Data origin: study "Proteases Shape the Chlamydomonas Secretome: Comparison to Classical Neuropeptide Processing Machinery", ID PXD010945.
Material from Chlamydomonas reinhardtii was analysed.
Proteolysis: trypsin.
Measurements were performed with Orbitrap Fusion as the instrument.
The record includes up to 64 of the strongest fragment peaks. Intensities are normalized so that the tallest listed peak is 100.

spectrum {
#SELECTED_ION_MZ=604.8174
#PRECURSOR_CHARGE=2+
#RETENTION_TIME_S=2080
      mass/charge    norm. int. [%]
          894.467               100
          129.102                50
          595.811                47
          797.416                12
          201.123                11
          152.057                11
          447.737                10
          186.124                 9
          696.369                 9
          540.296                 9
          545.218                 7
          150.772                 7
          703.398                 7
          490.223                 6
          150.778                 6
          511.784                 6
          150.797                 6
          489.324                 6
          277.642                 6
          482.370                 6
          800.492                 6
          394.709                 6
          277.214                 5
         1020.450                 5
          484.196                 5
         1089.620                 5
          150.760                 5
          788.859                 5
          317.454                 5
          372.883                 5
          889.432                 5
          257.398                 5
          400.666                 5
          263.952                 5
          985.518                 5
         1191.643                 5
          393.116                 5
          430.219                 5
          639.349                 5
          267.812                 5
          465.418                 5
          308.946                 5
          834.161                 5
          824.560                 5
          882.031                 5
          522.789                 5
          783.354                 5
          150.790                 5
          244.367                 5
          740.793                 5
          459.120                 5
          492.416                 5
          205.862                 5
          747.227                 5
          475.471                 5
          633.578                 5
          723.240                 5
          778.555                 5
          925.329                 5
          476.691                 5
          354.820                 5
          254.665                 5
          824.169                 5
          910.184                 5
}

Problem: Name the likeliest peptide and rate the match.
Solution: EGKPTGYLSTR (very high)

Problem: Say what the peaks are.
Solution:
* 639.349 = y5
* 696.369 = y6
* 797.416 = y7
* 894.467 = y8
* 447.737 = y8++
* 511.784 = y9++
* 540.296 = y10++
* 595.811 = prec-H2O++

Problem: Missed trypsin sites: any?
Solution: The peptide contains none.

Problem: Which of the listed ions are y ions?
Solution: y5, y6, y7, y8, y9 and y10.

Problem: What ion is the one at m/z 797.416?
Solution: What appears at m/z 797.416 is y7, namely the last 7 residues (TGYLSTR), charge 1+.

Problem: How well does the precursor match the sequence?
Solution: The deviation from the calculated m/z of 604.8171 is +0.5 ppm.